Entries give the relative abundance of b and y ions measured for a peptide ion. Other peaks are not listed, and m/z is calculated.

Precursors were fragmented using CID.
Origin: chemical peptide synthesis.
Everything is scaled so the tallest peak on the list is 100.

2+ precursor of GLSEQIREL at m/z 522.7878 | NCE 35
171.113	9	b2
258.145	9	b3
261.145	11	y2
329.698	3	y5++
387.187	10	b4
394.219	2	y6++
417.246	100	y3
437.735	72	y7++
457.241	47	b8++
494.277	1	y8++
515.246	24	b5
530.330	52	y4
628.330	49	b6
658.388	41	y5
784.431	50	b7
787.431	19	y6
874.463	47	y7
913.474	28	b8

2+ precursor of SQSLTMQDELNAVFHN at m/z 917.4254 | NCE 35
270.120	10	y2
303.130	3	b3
416.214	8	b4
417.188	42	y3
516.257	49	y4
517.262	14	b5
587.294	37	y5
593.778	2	y10++
648.302	15	b6
659.298	6	y11++
701.337	74	y6
766.364	11	y13++
776.361	22	b7
809.880	41	y14++
814.421	40	y7
851.399	36	b15++
891.388	35	b8
943.463	37	y8
1020.430	14	b9
1058.490	85	y9
1133.514	28	b10
1186.549	81	y10
1247.557	37	b11
1317.589	70	y11
1318.594	48	b12
1417.663	45	b13
1418.637	100	y12
1531.721	23	y13
1564.731	30	b14
1618.753	25	y14

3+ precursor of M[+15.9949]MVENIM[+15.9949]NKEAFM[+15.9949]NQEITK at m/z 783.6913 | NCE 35
248.160	3	y2
279.083	10	b2
361.245	5	y3
378.152	21	b3
440.216	3	y7++
490.287	7	y4
507.194	6	b4
549.268	5	y9++
562.251	5	b9++
613.790	3	y10++
618.346	10	y5
621.237	6	b5
626.772	7	b10++
662.291	16	b11++
677.837	12	y11++
732.389	21	y6
734.859	21	y12++
735.825	17	b12++
808.376	28	y13++
809.343	13	b13++
864.918	20	y14++
866.364	7	b14++
879.424	17	y7
881.357	8	b7
921.940	38	y15++
930.393	7	b15++
994.915	7	b16++
1026.492	17	y8
1035.995	100	y17++
1051.457	7	b17++
1097.530	10	y9
1101.981	13	b18++
1123.495	2	b9
1226.572	3	y10
1252.537	4	b10
1323.574	3	b11
1468.710	1	y12
1470.643	2	b12
1617.678	1	b13

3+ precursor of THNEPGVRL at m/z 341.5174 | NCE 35
120.061	1	b2++
132.102	2	y1
144.605	1	y2++
177.082	1	b3++
194.139	2	y3++
222.650	1	y4++
239.114	5	b2
241.603	14	b4++
271.176	75	y5++
288.203	13	y2
290.130	36	b5++
318.640	20	b6++
335.698	100	y6++
353.157	5	b3
368.175	11	b7++
387.271	22	y3
392.719	1	y7++
444.293	56	y4
446.225	6	b8++
482.199	40	b4
541.346	14	y5
579.252	1	b5
636.274	2	b6

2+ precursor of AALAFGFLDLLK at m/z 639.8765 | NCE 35
256.166	16	b3
260.197	4	y2
327.203	21	b4
373.281	6	y3
403.245	3	y7++
474.271	35	b5
476.779	4	y8++
488.308	29	y4
512.297	1	y9++
531.293	11	b6
568.839	43	y10++
601.392	14	y5
604.358	2	y11++
678.361	10	b7
748.460	21	y6
791.445	22	b8
805.482	100	y7
906.472	6	b9
952.550	86	y8
1019.556	9	b10
1023.587	35	y9
1132.640	21	b11
1136.671	6	y10
1207.708	1	y11

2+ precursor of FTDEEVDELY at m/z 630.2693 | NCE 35
182.081	12	y1
249.123	69	b2
295.165	10	y2
364.150	10	b3
424.208	43	y3
638.303	3	y5
721.304	38	b6
767.346	2	y6
836.331	73	b7
896.388	1	y7
965.373	20	b8
1011.415	1	y8
1078.458	100	b9
1112.463	1	y9

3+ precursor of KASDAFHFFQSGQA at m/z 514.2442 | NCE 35
200.139	1	b2
218.114	1	y2
237.121	1	b5++
275.135	1	y3
287.171	1	b3
362.167	2	y4
379.185	2	b7++
402.198	1	b4
452.719	1	b8++
461.214	1	y8++
473.235	3	b5
490.226	1	y5
526.253	4	b9++
534.749	1	y9++
570.267	1	y10++
590.283	22	b10++
620.304	1	b6
633.799	31	b11++
637.294	1	y6
662.309	17	b12++
671.297	3	y12++
706.815	1	y13++
726.339	100	b13++
757.363	1	b7
784.362	1	y7
904.431	1	b8
921.421	1	y8
1051.500	1	b9
1068.490	1	y9
1139.527	1	y10
1179.558	1	b10
1323.612	1	b12

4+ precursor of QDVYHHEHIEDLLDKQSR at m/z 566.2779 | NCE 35
173.440	1	y4+++
175.119	1	y1
195.608	1	y3++
244.093	2	b2
249.477	1	y6+++
259.656	12	y4++
262.151	3	y2
303.800	1	b7+++
317.169	4	y5++
343.161	1	b3
349.486	1	b8+++
368.528	1	y9+++
373.711	4	y6++
387.181	1	b9+++
390.210	17	y3
406.223	1	y10+++
430.195	100	b10+++
430.253	100	y7++
451.909	7	y11+++
455.196	1	b7++
468.537	1	b11+++
487.767	10	y8++
494.923	6	y12+++
518.305	8	y4
523.726	1	b8++
540.609	36	y13+++
543.927	2	b13+++
552.288	10	y9++
580.268	2	b9++
582.269	1	b14+++
586.296	18	y14+++
608.830	15	y10++
624.967	7	b15+++
633.331	14	y5
640.650	17	y15+++
643.283	1	b5
644.789	2	b10++
673.673	22	y16+++
677.360	17	y11++
696.664	1	b17+++
702.302	7	b11++
712.015	8	y17+++
741.881	10	y12++
746.416	2	y6
758.844	1	b12++
780.342	1	b6
810.410	5	y13++
815.386	1	b13++
859.500	1	y7
872.900	1	b14++
909.385	1	b7
936.947	1	b15++
974.527	1	y8
1000.977	1	b16++
1046.444	1	b8
1067.519	1	y17++
1103.569	1	y9
1216.653	1	y10

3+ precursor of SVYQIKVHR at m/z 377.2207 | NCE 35
156.593	1	y2++
175.119	1	y1
187.108	9	b2
206.127	1	y3++
270.174	1	y4++
312.178	1	y2
326.716	1	y5++
350.171	1	b3
360.208	1	b6++
390.746	2	y6++
409.742	1	b7++
411.246	1	y3
472.277	100	y7++
478.230	1	b4
478.272	1	b8++
521.811	2	y8++
539.341	2	y4
591.314	1	b5
652.425	1	y5
719.409	1	b6
818.477	1	b7